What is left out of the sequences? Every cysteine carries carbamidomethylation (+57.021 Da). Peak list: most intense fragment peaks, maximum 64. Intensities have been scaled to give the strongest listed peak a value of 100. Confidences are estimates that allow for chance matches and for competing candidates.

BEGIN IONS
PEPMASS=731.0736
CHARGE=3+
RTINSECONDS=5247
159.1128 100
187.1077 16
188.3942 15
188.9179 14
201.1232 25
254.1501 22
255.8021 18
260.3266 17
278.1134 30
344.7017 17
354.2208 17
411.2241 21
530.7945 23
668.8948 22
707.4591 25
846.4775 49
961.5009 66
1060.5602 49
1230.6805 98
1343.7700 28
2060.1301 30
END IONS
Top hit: SVYGGLASLIGLVDSSALQGKR
Confidence: fairly high
Mods: none; Molecular formula: C96H163N27O31; Precursor error: -0.8 ppm; Intensity explained: 69%; Bonds covered: 6 of 21; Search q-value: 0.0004; Organism: Madurella mycetomatis; Precursor neutral mass: 2190.199 Da; Termini: one end was not made by the enzyme
Peak labels:
a2: 159.1128
b2: 187.1077
internal-SL: 201.1232
internal-YGG: 278.1134
y10²⁺: 530.7945
y8: 846.4775
y9: 961.5009
y10: 1060.5602
y12: 1230.6805
y13: 1343.7700

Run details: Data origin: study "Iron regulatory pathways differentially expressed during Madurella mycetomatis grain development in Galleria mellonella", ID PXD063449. The origin of the sample is Madurella mycetomatis. Sample conditions: strain: MM55; material: mycelia; treatment: iron limitation; time: 7 days; medium: iron-deplete yeast nitrogen base with glucose and glutamine, pH 6.5; extract: SDS lysate, FASP tryptic digest. Proteins were proteolysed with trypsin. MS2 spectra: HCD, acquired on Q Exactive.